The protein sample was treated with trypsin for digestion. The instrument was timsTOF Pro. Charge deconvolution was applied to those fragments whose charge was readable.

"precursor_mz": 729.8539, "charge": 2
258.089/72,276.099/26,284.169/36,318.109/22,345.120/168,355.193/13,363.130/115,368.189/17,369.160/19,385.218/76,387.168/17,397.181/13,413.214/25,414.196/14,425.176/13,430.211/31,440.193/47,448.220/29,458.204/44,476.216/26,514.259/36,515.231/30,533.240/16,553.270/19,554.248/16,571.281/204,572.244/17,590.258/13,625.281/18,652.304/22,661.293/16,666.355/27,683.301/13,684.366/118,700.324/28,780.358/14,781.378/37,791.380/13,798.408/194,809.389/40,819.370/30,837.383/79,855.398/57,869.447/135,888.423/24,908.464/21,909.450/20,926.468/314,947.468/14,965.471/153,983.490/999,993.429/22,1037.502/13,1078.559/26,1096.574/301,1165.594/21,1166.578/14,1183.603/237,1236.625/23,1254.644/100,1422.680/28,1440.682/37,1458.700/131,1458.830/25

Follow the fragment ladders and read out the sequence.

In neutral form, the 2+ precursor at m/z 729.8539 has a mass of 1457.693 Da.

Beginning at water plus a proton (19.018), read the y ions from the C-terminus:
y2 284.169: +265.151 = a gap (could be H + K, in either order)
y3 385.218: +101.049 = T
y4 514.259: +129.041 = E
y5 571.281: +57.022 = G
y6 684.366: +113.085 = L/I
y7 798.408: +114.042 = N
y8 869.447: +71.039 = A
y9 926.468: +57.021 = G
y10 983.490: +57.022 = G
y11 1096.574: +113.084 = L/I
y12 1183.603: +87.029 = S
y13 1254.644: +71.041 = A
What remains between the final y ion and the whole peptide (MH+)? 204.06 = a gap (could be G + M(+15.99), in either order)

Beginning at a proton (1.007), read the b ions from the N-terminus:
b? 276.099: +275.092 = a gap (could be M(+15.99) + Q, in either order)
b? 363.130: +87.031 = S
b? 476.216: +113.086 = L/I
b? 533.240: +57.024 = G
b? 590.258: +57.018 = G
b? 661.293: +71.035 = A
b? 888.423: +227.130 = a gap (could be A + R, or L/I + N, or Q + V, in either order)

Putting the steps together: {204.06}ASLGGANLGET{265.151}. This is not a full sequence. L is written for L/I.

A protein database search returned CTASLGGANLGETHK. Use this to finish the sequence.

The gap of 204.06 is CT, calculated 204.057.
The gap of 265.151 is HK, calculated 265.154.
Total: 1457.693 Da calculated, 1457.693 Da from the precursor.

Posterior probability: 99%
Assigned peaks:
| m/z | ion |
|---|---|
| 258.089 | b3-H2O |
| 276.099 | b3 |
| 284.169 | y2 |
| 345.120 | b4-H2O |
| 363.130 | b4 |
| 368.189 | y3-NH3 |
| 385.218 | y3 |
| 414.196 | int(NLGE) |
| 425.176 | int(GETH) |
| 448.220 | a5 |
| 458.204 | b5-H2O |
| 476.216 | b5 |
| 514.259 | y4 |
| 515.231 | b6-H2O |
| 533.240 | b6 |
| 553.270 | y5-H2O |
| 554.248 | y5-NH3 |
| 571.281 | y5 |
| 572.244 | b7-H2O |
| 590.258 | b7 |
| 661.293 | b8 |
| 666.355 | y6-H2O |
| 684.366 | y6 |
| 781.378 | y7-NH3 |
| 798.408 | y7 |
| 869.447 | y8 |
| 888.423 | b10 |
| 908.464 | y9-H2O |
| 909.450 | y9-NH3 |
| 926.468 | y9 |
| 965.471 | y10-H2O |
| 983.490 | y10 |
| 1078.559 | y11-H2O |
| 1096.574 | y11 |
| 1165.594 | y12-H2O |
| 1166.578 | y12-NH3 |
| 1183.603 | y12 |
| 1236.625 | y13-H2O |
| 1254.644 | y13 |
| 1458.700 | parent |